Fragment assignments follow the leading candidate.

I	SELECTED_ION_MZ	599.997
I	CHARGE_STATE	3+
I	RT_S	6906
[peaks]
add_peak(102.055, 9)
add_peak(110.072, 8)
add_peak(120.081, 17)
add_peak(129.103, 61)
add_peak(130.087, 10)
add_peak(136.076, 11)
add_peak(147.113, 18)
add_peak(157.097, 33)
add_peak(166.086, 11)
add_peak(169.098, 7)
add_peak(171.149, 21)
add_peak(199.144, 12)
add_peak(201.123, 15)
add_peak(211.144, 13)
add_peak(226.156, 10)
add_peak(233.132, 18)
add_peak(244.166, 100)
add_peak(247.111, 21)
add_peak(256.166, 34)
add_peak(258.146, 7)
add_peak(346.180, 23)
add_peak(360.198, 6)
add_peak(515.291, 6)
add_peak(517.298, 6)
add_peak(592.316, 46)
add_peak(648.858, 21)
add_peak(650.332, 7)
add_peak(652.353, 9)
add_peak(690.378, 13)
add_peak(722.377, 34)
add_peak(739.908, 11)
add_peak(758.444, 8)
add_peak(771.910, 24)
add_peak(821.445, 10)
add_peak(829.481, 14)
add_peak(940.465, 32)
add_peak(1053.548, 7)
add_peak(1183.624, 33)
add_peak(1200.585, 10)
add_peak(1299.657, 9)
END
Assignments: {"110.07": "immonium H", "129.10": "a_2", "130.09": "y_1-NH3", "136.08": "immonium Y", "147.11": "y_1", "157.10": "b_2", "171.15": "internal VV-CO", "199.14": "internal VV", "211.14": "internal IP", "226.16": "y_2-H2O", "244.17": "y_2", "247.11": "internal VM[+15.9949]", "256.17": "b_3", "346.18": "internal VVM[+15.9949]", "360.20": "internal VM[+15.9949]I", "515.29": "y_4", "592.32": "y_10 2+", "648.86": "y_11 2+", "652.35": "y_5", "690.38": "y_12-CH4SO 2+", "722.38": "y_12 2+", "739.91": "y_13-CH4SO 2+", "771.91": "y_13 2+", "821.45": "y_14 2+", "1183.62": "y_10"}
Candidate: GVVVM[+15.9949]IPSYALHRDPK
How sure: 99%
Share of listed intensity explained: 77%
Species: Homo sapiens
Measured neutral mass: 1796.969 Da

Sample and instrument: Material from Homo sapiens was analysed. The sample: method: Q Exactive, LC-MS/MS. Digested with trypsin. MS/MS fragmentation: HCD.